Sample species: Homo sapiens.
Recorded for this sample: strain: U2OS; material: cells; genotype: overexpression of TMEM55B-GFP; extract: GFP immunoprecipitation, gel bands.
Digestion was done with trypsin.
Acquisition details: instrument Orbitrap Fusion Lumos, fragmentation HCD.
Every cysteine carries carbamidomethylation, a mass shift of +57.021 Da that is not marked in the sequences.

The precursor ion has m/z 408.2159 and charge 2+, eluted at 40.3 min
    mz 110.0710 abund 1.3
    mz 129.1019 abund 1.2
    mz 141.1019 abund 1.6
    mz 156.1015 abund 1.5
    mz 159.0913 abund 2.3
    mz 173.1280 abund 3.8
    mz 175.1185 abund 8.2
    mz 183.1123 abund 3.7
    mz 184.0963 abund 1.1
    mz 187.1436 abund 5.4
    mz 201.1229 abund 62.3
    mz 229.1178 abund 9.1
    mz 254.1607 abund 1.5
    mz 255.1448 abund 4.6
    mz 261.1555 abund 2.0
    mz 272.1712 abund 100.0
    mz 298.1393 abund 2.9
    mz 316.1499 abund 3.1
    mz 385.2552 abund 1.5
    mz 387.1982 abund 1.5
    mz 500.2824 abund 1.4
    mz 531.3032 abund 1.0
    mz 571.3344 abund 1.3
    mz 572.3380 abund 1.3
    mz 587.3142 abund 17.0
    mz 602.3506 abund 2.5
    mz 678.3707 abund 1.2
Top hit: DLSIDPR
Reliability: almost certain, 99%
PTMs: none; Calculated mass: 814.4185 Da; Precursor error: -1.5 ppm; Intensity explained: 87%; From protein: WD repeat-containing protein 81 (WDR81, Q562E7); Stretches of unproven order: D1-L2
Fragment matches: y1 at 175.1185; y2 at 272.1712; y3 at 387.1982; y4 at 500.2824; y5 at 587.3142; b2 at 229.1178; b3 at 316.1499; y2-H2O at 254.1607; y2-NH3 at 255.1448; b3-H2O at 298.1393; a2 at 201.1229